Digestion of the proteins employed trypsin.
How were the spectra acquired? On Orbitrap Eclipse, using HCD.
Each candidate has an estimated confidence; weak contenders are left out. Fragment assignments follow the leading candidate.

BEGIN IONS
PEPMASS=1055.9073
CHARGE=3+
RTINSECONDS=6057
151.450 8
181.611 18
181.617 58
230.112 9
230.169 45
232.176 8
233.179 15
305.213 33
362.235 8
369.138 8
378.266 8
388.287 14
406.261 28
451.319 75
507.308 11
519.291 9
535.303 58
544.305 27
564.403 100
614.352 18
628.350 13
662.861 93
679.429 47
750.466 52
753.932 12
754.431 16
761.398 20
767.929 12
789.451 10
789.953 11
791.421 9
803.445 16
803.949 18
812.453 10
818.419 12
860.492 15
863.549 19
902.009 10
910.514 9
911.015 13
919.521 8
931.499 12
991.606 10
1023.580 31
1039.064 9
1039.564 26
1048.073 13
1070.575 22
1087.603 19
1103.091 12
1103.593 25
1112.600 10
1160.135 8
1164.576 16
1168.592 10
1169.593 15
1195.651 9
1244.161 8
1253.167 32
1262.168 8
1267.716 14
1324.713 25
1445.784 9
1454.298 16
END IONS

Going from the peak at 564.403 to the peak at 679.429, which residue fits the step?
Gap of 115.026 observed, consistent with residue mass 115.027 for aspartate (D).

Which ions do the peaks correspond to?
y1 (451.319), y2 (564.403), y3 (679.429), y4 (750.466), y5 (863.549), y6 (991.606), b1 (406.261), b2 (535.303), b4 (761.398), b5 (818.419), b6 (931.499), b7 (1087.603), b7^2 (544.305), b9^2 (628.350), b7-NH3 (1070.575), b10-H3PO4 (1324.713), b10-H3PO4^2 (662.861), b12-H3PO4^2 (767.929), b13-H3PO4^2 (803.445), b15-H3PO4^2 (910.514), b17-H3PO4^2 (1039.064), b18-H3PO4^2 (1103.091), a1 (378.266), a2 (507.308), int TQ (230.112), intact tag (305.213), b13-H3PO4^2 13C (803.949), b15-H3PO4^2 13C (911.015), b18-H3PO4^2 13C (1103.593)

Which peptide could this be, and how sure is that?
#1 (+304.21)-TEPEGLRPAS(+79.97)PLALTQEQLADLK(+304.21) (confident)